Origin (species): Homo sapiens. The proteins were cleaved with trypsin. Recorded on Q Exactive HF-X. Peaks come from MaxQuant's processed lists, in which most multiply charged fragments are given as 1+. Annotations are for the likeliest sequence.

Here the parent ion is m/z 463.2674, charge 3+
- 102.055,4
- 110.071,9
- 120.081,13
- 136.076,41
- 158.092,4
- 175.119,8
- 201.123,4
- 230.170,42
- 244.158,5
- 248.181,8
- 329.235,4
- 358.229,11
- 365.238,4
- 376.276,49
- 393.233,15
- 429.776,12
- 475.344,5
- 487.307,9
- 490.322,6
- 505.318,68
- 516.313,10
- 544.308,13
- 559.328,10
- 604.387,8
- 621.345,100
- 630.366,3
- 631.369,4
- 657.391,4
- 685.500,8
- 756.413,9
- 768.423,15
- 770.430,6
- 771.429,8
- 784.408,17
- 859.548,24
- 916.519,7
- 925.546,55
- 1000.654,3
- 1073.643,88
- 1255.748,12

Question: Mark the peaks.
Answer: 376.276 y1+ +K(+229.16), 505.318 y2+ +E, 604.387 y3+ +V, 393.233 b1+ +(+229.16)-Y, 621.345 b3+ +LD, 784.408 b4+ +Y, 487.307 y2-H2O+, 244.158 y2-H2O++, 365.238 a1+, 756.413 a4+, 102.055 immonium E, 136.076 immonium Y, 230.170 cleaved tag

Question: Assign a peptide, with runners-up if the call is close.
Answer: (+229.16)-YLDYVEK(+229.16)
Probability: 98%
Could also be: -